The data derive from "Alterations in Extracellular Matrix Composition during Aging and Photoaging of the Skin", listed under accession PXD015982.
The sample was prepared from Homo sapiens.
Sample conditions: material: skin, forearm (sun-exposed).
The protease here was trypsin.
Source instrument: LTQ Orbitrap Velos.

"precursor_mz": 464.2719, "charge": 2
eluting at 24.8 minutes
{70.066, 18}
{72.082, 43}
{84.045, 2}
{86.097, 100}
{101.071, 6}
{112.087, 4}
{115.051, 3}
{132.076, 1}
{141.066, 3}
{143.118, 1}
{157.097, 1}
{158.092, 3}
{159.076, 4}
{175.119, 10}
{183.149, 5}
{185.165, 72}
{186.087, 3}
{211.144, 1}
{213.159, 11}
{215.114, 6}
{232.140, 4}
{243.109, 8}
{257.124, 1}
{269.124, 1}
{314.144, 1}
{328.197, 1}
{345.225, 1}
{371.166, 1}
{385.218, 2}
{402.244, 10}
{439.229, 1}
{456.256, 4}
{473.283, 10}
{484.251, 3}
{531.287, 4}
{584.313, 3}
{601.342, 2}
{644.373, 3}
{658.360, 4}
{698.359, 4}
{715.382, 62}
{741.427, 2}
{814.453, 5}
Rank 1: LVGGQAGLGR (prob. 99%)
Mods: none
Precursor mass error: -0.6 ppm
Bond coverage: 9 of 9
Protein: EMILIN-1 (EMILIN1, Q9Y6C2)
Position in protein: 779-788
Precursor neutral mass: 926.529 Da
Residues whose order the peaks leave open: none
Matched peaks: 175.12 [y1 +R]; 232.14 [y2 +G]; 345.23 [y3 +L]; 402.24 [y4 +G]; 473.28 [y5 +A]; 601.34 [y6 +Q]; 658.36 [y7 +G]; 715.38 [y8 +G]; 814.45 [y9 +V]; 213.16 [b2 +LV]; 158.09 [y1-NH3]; 215.11 [y2-NH3]; 328.20 [y3-NH3]; 385.22 [y4-NH3]; 456.26 [y5-NH3]; 584.31 [y6-NH3]; 698.36 [y8-NH3]; 185.17 [a2]; 115.05 [GG internal]; 157.10 [VG internal]; 186.09 [GQ internal]; 243.11 [GGQ internal]; 257.12 [GQA internal]; 314.14 [GGQA internal]; 72.08 [Imm-V]; 84.05 [Imm-Q-NH3]; 86.10 [Imm-L/I]; 101.07 [Imm-Q]; 112.09 [Imm-R-NH3]